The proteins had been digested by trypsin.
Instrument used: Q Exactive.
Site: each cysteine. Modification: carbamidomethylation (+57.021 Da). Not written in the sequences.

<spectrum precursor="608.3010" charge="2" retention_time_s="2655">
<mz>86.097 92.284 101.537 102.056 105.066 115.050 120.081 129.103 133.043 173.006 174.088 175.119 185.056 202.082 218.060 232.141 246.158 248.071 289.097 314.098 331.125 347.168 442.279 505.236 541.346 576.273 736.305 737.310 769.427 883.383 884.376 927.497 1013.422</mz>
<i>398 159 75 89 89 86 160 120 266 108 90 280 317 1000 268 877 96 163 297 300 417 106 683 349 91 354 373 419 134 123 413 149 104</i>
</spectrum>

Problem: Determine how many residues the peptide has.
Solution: 12 residues.

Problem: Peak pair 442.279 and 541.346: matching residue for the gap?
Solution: The difference is 99.067, which corresponds to valine (V), residue mass 99.068.

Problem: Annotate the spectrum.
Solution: 175.119 is y1 +R | 246.158 is y2 +A | 442.279 is y4 +PV | 541.346 is y5 +V | 769.427 is y7 +NN | 927.497 is y9 +GT | 218.060 is b2 +CG | 289.097 is b3 +A | 133.043 is a1

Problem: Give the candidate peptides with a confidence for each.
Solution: {"CGAGTNNVPVAR": 0.99}
Likely interfering peptide: SNEFCAGTDGR (2+, m/z 607.25): 202.082 is b2 | 232.141 is y2 | 331.125 is b3 | 347.168 is y3 | 505.236 is y5 | 576.273 is y6 | 736.305 is y7